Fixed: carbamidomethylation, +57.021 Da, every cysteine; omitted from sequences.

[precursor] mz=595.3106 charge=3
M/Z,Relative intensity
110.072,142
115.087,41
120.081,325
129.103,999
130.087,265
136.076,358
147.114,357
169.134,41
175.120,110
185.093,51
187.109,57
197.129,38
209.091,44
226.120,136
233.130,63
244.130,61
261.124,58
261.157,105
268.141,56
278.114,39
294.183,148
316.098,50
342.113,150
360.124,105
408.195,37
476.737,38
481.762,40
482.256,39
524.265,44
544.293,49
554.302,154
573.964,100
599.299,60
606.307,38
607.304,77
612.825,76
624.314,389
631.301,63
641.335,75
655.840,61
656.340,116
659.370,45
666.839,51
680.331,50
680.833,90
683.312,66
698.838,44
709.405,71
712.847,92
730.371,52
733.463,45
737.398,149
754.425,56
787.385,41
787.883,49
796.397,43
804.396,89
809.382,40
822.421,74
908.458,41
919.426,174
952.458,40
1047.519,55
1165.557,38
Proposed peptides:
1. (ac)-QRPAEIKDYSPYFK [0.50]
Observed mass: 1782.910 Da
What each peak is:
y1-H2O 129.103
b5 624.314
Y immonium 136.076
y1 147.114
F immonium 120.081
y1-NH3 130.087
y7 919.426
y4 554.302
b6 737.398
y2 294.183
y6 804.396
b10-NH3²⁺ 607.304
y5 641.335
a6 709.405
PY-CO internal 233.130
KD internal 244.130
PY internal 261.124
y8 1047.519
SP internal 185.093
y8²⁺ 524.265
b8-H2O²⁺ 481.762
b8-NH3²⁺ 482.256
b5-H2O 606.307
PYF internal 408.195

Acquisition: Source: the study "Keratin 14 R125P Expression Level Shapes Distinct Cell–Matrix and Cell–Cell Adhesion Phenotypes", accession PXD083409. The sample comes from Homo sapiens. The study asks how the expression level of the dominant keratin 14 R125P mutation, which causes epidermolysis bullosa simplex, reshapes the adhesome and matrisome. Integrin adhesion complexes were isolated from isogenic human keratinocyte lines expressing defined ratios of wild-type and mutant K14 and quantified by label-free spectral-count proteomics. Recorded for this sample: material: integrin adhesion complexes from keratinocytes; time: 72 h culture; extract: DTBP-crosslinked integrin adhesion complex isolation, in-gel trypsin digestion. Digestion was done with trypsin. Acquired on Q Exactive HF.